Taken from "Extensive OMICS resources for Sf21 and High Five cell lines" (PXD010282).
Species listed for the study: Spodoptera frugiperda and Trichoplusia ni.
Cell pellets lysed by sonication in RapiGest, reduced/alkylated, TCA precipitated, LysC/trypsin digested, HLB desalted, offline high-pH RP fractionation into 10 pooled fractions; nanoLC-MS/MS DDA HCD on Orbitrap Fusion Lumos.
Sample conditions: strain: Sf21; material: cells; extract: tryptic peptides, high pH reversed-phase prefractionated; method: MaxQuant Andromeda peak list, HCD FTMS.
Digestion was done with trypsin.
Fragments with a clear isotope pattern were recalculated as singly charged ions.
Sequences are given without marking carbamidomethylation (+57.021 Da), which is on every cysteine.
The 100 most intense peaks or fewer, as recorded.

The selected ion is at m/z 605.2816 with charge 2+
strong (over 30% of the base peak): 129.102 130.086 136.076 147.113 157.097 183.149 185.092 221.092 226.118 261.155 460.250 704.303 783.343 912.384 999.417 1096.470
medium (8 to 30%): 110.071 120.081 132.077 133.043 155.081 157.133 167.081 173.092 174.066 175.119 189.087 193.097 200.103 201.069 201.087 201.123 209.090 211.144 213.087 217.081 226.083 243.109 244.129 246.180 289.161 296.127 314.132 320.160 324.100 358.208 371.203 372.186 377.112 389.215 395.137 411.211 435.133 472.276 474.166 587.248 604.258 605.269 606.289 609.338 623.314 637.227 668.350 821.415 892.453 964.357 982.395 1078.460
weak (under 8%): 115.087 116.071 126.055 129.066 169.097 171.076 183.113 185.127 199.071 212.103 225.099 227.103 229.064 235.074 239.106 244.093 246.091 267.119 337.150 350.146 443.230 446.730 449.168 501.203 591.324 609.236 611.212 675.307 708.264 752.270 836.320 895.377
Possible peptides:
- LPSECYAQNK: high, 99%
Mods: only the fixed ones
Calculated monoisotopic mass: 1208.5496 Da
Precursor error: -0.8 ppm
Cleavages seen: 9 of 9
Precursor neutral mass: 1208.549 Da
Assigned peaks: y1-18 at 129.102; y1-17 at 130.086; imm C(cam) at 133.043; imm Y at 136.076; y1 at 147.113; a2 at 183.149; b2 at 211.144; y2-17 at 244.129; y2 at 261.155; internal-PSE at 314.132; y3-18 at 371.203; y3-17 at 372.186; internal-SEC at 377.112; y3 at 389.215; internal-CYA at 395.137; y4 at 460.250; internal-PSEC at 474.166; b5 at 587.248; y5 at 623.314; internal-PSECY at 637.227; internal-PSECYA at 708.264; y6 at 783.343; y7 at 912.384; y8-17 at 982.395; y8 at 999.417; y9-18 at 1078.460; y9 at 1096.470